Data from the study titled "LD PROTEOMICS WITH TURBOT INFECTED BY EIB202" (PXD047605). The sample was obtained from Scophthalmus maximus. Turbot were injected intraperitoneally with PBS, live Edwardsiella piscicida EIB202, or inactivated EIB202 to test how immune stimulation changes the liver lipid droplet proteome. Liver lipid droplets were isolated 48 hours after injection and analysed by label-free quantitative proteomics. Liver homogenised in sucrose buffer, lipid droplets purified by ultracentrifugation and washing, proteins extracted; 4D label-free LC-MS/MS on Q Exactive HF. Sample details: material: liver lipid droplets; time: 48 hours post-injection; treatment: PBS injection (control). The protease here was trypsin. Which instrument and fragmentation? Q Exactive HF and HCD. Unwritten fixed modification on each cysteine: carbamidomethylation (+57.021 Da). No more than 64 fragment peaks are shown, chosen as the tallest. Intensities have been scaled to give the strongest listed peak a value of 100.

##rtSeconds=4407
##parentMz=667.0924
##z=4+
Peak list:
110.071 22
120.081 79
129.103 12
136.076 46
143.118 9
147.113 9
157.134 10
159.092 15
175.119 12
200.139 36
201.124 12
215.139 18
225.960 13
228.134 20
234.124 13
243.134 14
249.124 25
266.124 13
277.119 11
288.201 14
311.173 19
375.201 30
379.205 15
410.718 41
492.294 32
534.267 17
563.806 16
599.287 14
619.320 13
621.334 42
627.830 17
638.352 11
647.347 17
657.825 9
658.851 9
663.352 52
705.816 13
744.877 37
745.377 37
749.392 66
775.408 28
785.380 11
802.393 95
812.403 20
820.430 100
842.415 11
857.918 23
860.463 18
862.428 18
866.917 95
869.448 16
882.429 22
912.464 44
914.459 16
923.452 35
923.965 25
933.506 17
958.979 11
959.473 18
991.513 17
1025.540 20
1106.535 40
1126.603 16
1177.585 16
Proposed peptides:
#1 HQILEQALEDYAQTIHQLANSSR | firm
Modified residues: none
Formula: C114H181N35O39
Monoisotopic mass: 2664.3256 Da
Intensity explained: 68%
Bonds covered: 18 of 22
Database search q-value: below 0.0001
Measured neutral mass: 2664.340 Da
Residues the ladder does not order: H1-Q2, A19-S22
Peak annotations: 110.07 = imm(H) | 136.08 = imm(Y) | 175.12 = y1 | 215.14 = int(TI) | 243.13 = int(LE) | 266.12 = b2 | 311.17 = b5++ | 375.20 = b6++ | 379.21 = b3 | 410.72 = b7++ | 492.29 = b4 | 534.27 = y5 | 563.81 = y10++ | 619.32 = y11-NH3++ | 621.33 = b5 | 627.83 = y11++ | 647.35 = y6 | 663.35 = y12++ | 744.88 = y13++ | 745.38 = y13++ isotope | 749.39 = b6 | 775.41 = y7 | 802.39 = y14++ | 820.43 = b7 | 857.92 = y15-H2O++ | 866.92 = y15++ | 912.46 = y8 | 914.46 = y16-H2O++ | 923.45 = y16++ | 933.51 = b8 | 958.98 = y17++ | 959.47 = y17++ isotope | 1025.54 = y9 | 1126.60 = y10 | 1177.59 = b10